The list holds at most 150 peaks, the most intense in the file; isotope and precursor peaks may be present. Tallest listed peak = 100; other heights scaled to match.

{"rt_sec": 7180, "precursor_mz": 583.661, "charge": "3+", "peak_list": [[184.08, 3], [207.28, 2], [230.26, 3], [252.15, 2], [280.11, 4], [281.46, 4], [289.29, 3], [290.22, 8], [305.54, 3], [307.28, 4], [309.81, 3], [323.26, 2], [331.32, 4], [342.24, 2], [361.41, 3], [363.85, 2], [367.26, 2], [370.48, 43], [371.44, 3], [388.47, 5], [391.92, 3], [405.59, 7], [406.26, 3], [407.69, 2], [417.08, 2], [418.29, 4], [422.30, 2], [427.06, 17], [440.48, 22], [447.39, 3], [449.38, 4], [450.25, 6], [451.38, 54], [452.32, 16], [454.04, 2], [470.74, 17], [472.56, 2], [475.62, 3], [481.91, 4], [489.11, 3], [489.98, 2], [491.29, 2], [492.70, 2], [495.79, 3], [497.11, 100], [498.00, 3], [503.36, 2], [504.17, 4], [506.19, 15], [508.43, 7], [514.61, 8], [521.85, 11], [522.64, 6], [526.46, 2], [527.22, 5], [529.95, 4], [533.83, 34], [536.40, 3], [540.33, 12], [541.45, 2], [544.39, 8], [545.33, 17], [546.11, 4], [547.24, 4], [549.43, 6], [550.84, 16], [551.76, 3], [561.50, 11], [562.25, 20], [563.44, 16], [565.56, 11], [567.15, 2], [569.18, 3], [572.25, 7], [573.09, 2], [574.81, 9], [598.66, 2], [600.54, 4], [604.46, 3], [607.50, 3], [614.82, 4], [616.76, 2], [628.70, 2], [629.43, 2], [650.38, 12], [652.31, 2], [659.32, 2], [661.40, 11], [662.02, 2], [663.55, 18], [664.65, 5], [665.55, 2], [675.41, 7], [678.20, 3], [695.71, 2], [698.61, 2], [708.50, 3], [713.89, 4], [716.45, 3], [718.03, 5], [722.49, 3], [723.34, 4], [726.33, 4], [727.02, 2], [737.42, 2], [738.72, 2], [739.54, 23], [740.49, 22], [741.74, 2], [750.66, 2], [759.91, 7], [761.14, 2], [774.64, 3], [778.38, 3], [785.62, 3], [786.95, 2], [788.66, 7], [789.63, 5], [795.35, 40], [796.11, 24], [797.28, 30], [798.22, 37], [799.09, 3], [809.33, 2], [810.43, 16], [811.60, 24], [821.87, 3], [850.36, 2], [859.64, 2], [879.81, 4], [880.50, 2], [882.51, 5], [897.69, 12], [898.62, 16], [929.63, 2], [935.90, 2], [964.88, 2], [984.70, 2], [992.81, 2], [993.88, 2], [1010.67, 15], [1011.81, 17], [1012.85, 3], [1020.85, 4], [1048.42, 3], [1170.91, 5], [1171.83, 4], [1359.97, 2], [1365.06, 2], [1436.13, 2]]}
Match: (tmtpro)-MNLFSLC(cam)QK(tmtpro)
Certainty: very high, 99%
Modified residues: a TMTpro tag on the N-terminus, carbamidomethylation on C7 and a TMTpro tag on K9
Formula: C65[13C]14H131N15[15N]4O20S2
Monoisotopic mass: 1747.9610 Da
Intensity explained: 35%
Backbone bonds with an ion: 7 of 8
From protein: Serine/threonine-protein kinase Nek6 (NEK6, Q9HC98)
Peak identities: b6-H2O++ = 497.11, y1+ = 451.38, y3++ = 370.48, y3+ = 739.54, b5-H2O++ = 440.48, b3+ = 663.55, y4++ = 427.06, y5++ = 470.74, y1+ M+1 = 452.32, b4+ = 810.43, b6++ = 506.19, b6+ = 1010.67, b5+ = 897.69, y2-H2O+ = 561.50, y2++ = 290.22, b3+ M+1 = 664.65, y7++ = 600.54, y3-NH3+ = 722.49

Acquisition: The sample derives from Homo sapiens. Recorded for this sample: strain: HEK293T; material: cell lysate, soluble fraction after heating; treatment: thermal gradient 42-62 °C (PISA). Digestion enzyme: trypsin. The mass spectrometer used was Orbitrap Eclipse, with CID as the fragmentation method. Expect fragment mass errors of up to 0.5 m/z.